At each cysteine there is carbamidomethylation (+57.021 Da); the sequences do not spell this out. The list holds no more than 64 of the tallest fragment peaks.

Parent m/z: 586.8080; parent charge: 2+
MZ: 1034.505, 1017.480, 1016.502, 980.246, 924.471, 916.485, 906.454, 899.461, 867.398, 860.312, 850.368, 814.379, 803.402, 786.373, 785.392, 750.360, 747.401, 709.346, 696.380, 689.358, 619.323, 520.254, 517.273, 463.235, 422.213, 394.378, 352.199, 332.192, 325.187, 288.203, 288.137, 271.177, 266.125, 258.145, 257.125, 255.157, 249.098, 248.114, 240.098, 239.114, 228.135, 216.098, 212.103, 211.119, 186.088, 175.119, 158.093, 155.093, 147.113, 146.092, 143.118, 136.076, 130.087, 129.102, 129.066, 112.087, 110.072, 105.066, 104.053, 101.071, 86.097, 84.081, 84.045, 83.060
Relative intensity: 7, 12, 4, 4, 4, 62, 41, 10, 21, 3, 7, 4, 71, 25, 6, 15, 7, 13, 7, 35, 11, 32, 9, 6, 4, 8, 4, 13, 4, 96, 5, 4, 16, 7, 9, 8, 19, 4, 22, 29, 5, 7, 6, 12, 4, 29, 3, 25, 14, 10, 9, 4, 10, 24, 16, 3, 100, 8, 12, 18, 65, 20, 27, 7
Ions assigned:
Q-NH3 immonium	84.045
L/I immonium	86.097
a(1)	101.071
R-NH3 immonium	112.087
y(1)-NH3	158.093
y(1)	175.119
int(AN)	186.088
int(NT)	216.098
int(IN)	228.135
b(2)-H2O	239.114
b(2)-NH3	240.098
b(2)	257.125
y(2)-NH3	271.177
y(2)	288.203
b(3)-H2O	352.199
y(4)	517.273
y(6)	689.358
y(7)-H2O	785.392
y(7)-NH3	786.373
y(7)	803.402
b(8)-H2O	867.398
y(8)-NH3	899.461
y(8)	916.485
Rank 1: QQINTANDLR
Assignment confidence: very high
Other possibilities: none
Modified residues: none; Formula: C47H81N17O18; Monoisotopic mass: 1171.5945 Da; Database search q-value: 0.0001

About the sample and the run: Source species: Schistosoma mansoni. The study maps the proteins of the esophagus and gut of adult Schistosoma mansoni to find vaccine candidates targeted by protective immunity. Dissected esophageal fragments and male heads were compared by shotgun proteomics with the posterior third of the male body, used as a reference proteome for relative quantification. Recorded for this sample: material: esophageal fragment; time: adult, 45 days after mouse infection. The proteins underwent trypsin digestion.